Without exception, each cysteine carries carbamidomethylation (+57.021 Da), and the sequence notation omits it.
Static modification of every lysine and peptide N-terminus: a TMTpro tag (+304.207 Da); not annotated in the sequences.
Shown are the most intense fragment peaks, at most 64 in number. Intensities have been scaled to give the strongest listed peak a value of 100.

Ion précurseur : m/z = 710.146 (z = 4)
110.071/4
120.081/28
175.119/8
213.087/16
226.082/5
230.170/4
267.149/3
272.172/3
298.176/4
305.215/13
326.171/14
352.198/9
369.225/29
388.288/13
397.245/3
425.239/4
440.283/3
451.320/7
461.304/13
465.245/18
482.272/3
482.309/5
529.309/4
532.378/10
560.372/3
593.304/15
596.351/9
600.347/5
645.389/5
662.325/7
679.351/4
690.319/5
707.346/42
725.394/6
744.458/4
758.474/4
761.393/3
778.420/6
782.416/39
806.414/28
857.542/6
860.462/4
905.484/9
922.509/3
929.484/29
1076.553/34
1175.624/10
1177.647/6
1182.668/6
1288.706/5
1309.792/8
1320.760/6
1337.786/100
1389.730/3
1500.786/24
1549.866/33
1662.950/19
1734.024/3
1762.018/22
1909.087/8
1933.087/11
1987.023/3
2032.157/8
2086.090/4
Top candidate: CQNVVKPDIVFFGENLPPR (99%)
Modified residues: only the fixed ones; Theoretical neutral mass: 2836.5555 Da; Cleavages seen: 17 of 18; Protein: NAD-dependent protein deacetylase sirtuin-2 (Sirt2, Q5RJQ4); Taxon: Rattus norvegicus
Peak identities:
- 120.08: imm F
- 175.12: y1
- 213.09: int(PD)
- 272.17: y2
- 305.22: cleaved tag
- 326.17: int(PDI)
- 352.20: y3-NH3
- 369.23: y3
- 425.24: int(PDIV)
- 465.25: b1
- 482.31: y4
- 532.38: int(VK)
- 593.30: b2
- 596.35: y5
- 645.39: int(KPD)
- 679.35: a3
- 690.32: b3-NH3
- 707.35: b3
- 725.39: y6
- 744.46: int(VKPD)
- 758.47: int(KPDI)
- 778.42: a4
- 782.42: y7
- 806.41: b4
- 905.48: b5
- 929.48: y8
- 1076.55: y9
- 1175.62: y10
- 1288.71: y11
- 1309.79: a6
- 1320.76: b6-NH3
- 1337.79: b6
- 1500.79: y13
- 1549.87: b8
- 1662.95: b9
- 1734.02: a10
- 1762.02: b10
- 1909.09: b11
- 1933.09: y14
- 2032.16: y15

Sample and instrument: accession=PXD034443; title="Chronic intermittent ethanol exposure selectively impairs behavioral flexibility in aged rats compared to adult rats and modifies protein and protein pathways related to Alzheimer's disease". This one is from Rattus norvegicus. Conditions of this sample: material: hippocampus; time: young adult (8 weeks old at start); tmt mix: ethanol gavage and water gavage rats; fraction: 9. Protein cleavage by trypsin. The experiment used Q Exactive HF as its mass spectrometer.